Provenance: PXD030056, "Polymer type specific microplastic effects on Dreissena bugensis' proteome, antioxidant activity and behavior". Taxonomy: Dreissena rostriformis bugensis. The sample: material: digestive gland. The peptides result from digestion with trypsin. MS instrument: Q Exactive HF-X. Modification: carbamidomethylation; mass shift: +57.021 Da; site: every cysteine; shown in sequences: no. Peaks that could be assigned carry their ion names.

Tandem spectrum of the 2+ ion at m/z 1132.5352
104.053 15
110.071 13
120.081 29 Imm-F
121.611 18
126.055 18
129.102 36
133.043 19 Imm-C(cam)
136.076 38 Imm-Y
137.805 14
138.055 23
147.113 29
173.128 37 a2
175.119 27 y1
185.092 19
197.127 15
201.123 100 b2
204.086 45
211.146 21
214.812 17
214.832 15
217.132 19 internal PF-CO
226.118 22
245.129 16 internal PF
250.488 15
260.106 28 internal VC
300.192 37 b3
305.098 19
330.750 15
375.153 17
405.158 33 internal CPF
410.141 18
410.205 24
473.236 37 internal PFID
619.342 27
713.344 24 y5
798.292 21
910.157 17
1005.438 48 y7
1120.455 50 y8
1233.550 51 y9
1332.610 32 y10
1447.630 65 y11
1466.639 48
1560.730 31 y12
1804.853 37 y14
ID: TVVCPFIDVIDYENFNYR
Estimated probability: 0.99
Formula: C104H150N24O31S
Theoretical neutral mass: 2263.0620 Da
Error: -2.7 ppm
Backbone bonds with an ion: 11 of 17
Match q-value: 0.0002
Protein: Polypeptide N-acetylgalactosaminyltransferase (DPMN_109929, A0A9D4KB57)
Protein positions: 259-276
Order not fixed by the main ion series: T1-V2, P5-F6, Y12-E13, N14-Y17